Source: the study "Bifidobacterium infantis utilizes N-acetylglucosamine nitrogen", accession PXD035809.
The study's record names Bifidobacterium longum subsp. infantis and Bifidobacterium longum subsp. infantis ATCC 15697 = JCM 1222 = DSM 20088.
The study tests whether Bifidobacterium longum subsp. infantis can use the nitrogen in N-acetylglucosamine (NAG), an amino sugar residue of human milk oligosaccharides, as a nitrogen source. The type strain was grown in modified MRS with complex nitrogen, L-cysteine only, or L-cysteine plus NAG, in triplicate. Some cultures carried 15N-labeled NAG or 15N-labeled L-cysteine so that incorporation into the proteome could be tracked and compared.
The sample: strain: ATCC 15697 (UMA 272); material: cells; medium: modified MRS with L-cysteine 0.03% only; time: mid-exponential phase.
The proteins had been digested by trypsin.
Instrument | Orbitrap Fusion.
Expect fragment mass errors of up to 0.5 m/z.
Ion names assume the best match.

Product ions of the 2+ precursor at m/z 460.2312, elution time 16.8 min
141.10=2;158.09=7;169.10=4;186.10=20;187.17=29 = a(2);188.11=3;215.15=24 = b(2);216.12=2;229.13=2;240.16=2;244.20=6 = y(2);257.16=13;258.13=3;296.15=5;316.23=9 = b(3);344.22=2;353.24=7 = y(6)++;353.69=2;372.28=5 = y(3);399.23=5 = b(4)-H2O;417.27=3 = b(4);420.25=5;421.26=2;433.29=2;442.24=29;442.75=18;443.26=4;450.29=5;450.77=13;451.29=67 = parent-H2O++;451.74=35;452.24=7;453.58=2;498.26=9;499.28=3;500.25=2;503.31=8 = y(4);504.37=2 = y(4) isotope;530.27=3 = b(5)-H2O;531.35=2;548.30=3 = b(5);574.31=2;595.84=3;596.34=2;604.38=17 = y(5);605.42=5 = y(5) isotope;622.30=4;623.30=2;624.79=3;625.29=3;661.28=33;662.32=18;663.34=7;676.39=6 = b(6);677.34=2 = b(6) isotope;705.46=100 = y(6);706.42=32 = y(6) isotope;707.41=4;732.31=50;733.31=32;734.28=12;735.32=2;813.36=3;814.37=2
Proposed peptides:
1. DVTTMQPK [firm]
Chemical formula: C38H66N10O14S; Theoretical neutral mass: 918.4481 Da; Share of listed intensity explained: 46%; Bonds covered: 5 of 7; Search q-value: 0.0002; Species: Bifidobacterium longum; Measured neutral mass: 918.448 Da; Residues the ladder does not order: D1-V2, P7-K8